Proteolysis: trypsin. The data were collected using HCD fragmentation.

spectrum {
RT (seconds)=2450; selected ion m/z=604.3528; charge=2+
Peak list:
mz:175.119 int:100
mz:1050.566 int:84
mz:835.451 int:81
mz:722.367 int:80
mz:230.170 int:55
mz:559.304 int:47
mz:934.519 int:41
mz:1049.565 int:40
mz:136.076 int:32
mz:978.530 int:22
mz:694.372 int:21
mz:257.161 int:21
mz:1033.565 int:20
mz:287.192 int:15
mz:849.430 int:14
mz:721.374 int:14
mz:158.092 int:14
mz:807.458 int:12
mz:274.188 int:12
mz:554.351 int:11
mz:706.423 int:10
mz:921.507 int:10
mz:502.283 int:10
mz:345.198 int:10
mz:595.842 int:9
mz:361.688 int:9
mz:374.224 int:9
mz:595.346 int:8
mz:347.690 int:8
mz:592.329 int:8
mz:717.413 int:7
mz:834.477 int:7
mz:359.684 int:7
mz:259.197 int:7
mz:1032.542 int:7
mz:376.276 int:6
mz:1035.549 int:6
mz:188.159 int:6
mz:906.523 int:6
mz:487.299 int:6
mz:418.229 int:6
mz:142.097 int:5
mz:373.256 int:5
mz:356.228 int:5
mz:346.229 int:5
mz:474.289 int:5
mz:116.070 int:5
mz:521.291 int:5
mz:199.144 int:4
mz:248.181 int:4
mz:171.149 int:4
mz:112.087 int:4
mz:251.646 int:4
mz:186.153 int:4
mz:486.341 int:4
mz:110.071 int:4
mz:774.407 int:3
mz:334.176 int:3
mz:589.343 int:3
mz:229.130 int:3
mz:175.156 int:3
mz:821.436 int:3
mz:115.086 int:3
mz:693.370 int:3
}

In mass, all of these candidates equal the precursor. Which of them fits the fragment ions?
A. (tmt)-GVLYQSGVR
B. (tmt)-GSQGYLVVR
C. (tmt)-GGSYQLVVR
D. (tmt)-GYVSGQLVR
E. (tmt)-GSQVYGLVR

B = (tmt)-GSQGYLVVR.

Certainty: secure
Identified fragments:
y1 175.12
b6 835.45
b5 722.37
intact tag 230.17
b4 559.30
b7 934.52
immonium Y 136.08
a5 694.37
y2-NH3 257.16
b1 287.19
y1-NH3 158.09
a6 807.46
y2 274.19
y6 706.42
b3 502.28
p-NH3²⁺ 595.84
b2 374.22
p-H2O²⁺ 595.35
y7 834.48
a1 259.20
a7 906.52
y3 373.26
y3-NH3 356.23
a2 346.23
a3 474.29
internal VV 199.14
internal VV-CO 171.15
immonium R-NH3 112.09
y4 486.34
internal GYL 334.18